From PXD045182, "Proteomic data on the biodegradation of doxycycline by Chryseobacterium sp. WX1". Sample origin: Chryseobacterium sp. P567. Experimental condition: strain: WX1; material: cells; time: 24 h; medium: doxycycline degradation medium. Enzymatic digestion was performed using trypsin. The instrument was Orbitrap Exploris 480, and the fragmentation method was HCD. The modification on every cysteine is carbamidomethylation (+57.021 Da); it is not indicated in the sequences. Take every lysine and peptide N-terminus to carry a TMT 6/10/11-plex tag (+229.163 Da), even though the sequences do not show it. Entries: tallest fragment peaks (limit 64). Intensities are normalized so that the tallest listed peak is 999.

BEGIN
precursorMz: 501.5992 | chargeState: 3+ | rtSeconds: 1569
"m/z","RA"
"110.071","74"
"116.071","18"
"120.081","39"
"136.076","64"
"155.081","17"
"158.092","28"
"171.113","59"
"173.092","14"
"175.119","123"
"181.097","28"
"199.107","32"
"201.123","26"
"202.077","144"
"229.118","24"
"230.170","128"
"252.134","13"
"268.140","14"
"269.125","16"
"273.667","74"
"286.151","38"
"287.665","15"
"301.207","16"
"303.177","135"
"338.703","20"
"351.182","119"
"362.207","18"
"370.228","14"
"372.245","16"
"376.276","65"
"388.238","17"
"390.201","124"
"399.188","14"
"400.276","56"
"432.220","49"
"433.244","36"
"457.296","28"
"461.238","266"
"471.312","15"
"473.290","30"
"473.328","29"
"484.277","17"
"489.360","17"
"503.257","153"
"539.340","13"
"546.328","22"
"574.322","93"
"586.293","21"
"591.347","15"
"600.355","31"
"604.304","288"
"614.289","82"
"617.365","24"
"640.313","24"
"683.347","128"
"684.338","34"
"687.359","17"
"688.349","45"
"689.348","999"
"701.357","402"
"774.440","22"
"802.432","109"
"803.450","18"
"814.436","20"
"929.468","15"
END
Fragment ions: b4 689.348 | y6 701.357 | y5 604.304 | b2 461.238 | y4 503.257 | y2 303.177 | y6-H2O 683.347 | whole tag 230.170 | b1 390.201 | y1 175.119 | y6++ 351.182 | b5 802.432 | b3 574.322 | internal-PT-CO 171.113 | y3 432.220 | y2-NH3 286.151 | a2 433.244 | internal-PT 199.107 | internal-PT-H2O 181.097 | y1-NH3 158.092 | internal-ID-CO 201.123 | internal-ID 229.118 | a3 546.328 | a5 774.440 | y5-H2O 586.293 | y7 814.436 | a1 362.207 | internal-TA-H2O 155.081 | y8 929.468 | internal-TA 173.092 | internal-PTAE 399.188 | y4++ 252.134
First choice: CAIDLPTAEQR
Match probability: 99%
Also possible: none
Mods: only the fixed ones | Formula: C60[13C]4H108N17[15N]O21S | Monoisotopic mass: 1501.7762 Da | Mass error: -0.3 ppm | Matched intensity: 76% | Backbone bonds with an ion: 10 of 10 | Protein match: L-lysine-epsilon aminotransferase (EU348_22120, A0A411DTT3) | Residues: 382-392 | Measured neutral mass: 1501.776 Da | Cleavage: one end was not made by the enzyme | Residues whose order the peaks leave open: none